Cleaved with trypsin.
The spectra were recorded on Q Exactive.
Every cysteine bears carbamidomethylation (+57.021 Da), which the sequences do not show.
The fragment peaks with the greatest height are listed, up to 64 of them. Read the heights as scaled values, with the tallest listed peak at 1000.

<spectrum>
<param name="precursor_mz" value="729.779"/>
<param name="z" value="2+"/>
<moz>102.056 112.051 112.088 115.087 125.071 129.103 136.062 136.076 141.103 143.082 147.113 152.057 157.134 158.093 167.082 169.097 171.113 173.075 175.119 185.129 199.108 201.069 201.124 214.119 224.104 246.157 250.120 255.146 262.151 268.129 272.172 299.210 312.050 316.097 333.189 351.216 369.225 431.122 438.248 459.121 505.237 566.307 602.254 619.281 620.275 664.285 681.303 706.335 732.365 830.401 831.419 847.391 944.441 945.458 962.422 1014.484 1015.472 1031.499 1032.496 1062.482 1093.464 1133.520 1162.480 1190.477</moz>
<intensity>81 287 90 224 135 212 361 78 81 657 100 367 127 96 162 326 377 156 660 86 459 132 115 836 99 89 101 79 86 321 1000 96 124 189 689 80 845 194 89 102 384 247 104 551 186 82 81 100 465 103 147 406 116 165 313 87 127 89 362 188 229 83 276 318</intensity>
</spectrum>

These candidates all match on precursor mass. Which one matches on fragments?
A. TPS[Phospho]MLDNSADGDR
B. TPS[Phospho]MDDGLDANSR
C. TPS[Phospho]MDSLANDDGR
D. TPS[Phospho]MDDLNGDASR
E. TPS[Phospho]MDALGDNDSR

Answer: D (TPS[Phospho]MDDLNGDASR). The b and y ion matches total 5 for A, 7 for B, 5 for C, 10 for D and 6 for E.

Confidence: 98%
Assignments: 112.088 [R-NH3 immonium], 158.093 [y1-NH3], 171.113 [a2], 175.119 [y1], 199.108 [b2], 262.151 [y2], 268.129 [b3-H3PO4], 333.189 [y3], 505.237 [y5], 602.254 [y6-NH3], 619.281 [y6], 732.365 [y7], 847.391 [y8], 962.422 [y9], 1093.464 [y10], 1162.480 [y11-H3PO4]